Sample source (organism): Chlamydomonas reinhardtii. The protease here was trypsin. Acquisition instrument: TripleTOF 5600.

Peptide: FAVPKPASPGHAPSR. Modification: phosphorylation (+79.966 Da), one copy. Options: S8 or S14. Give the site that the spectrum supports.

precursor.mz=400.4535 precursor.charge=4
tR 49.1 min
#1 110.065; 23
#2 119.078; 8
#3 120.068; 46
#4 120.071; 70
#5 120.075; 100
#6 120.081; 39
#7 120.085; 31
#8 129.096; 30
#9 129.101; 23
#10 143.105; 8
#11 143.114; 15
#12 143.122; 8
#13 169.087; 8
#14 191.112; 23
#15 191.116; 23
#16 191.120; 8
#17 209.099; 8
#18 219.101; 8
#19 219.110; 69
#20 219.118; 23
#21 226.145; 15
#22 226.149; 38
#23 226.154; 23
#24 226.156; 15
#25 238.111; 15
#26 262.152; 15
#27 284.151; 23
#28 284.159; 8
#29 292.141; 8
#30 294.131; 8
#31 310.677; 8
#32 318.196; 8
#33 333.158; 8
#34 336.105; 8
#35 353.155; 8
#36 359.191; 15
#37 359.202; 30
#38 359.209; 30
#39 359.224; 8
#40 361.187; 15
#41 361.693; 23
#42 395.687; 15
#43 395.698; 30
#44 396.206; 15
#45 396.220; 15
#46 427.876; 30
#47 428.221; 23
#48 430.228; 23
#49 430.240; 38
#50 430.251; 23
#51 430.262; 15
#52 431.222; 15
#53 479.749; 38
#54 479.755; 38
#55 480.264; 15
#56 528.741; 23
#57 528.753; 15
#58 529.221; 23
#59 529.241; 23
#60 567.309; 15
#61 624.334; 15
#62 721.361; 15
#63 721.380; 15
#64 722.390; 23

There is a fit between y5²⁺ at 284.151, y3 at 359.202 and y4 at 430.240 and S8, and none between y5²⁺ at 284.151, y3 at 359.202 and y4 at 430.240 and S14. So it is S8: FAVPKPAS[+79.9663]PGHAPSR.

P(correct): 0.99
Identified fragments: {"262.15": "y2", "359.20": "y3", "430.24": "y4", "567.31": "y5", "284.15": "y5²⁺", "721.38": "y7", "361.19": "y7²⁺", "528.74": "y10²⁺", "427.88": "y12³⁺", "219.11": "b2", "395.70": "y8-H3PO4²⁺", "431.22": "y9-H3PO4²⁺", "479.75": "y10-H3PO4²⁺", "191.12": "a2", "292.14": "internal-PGH", "120.08": "immonium F", "529.24": "y10²⁺ 13C"}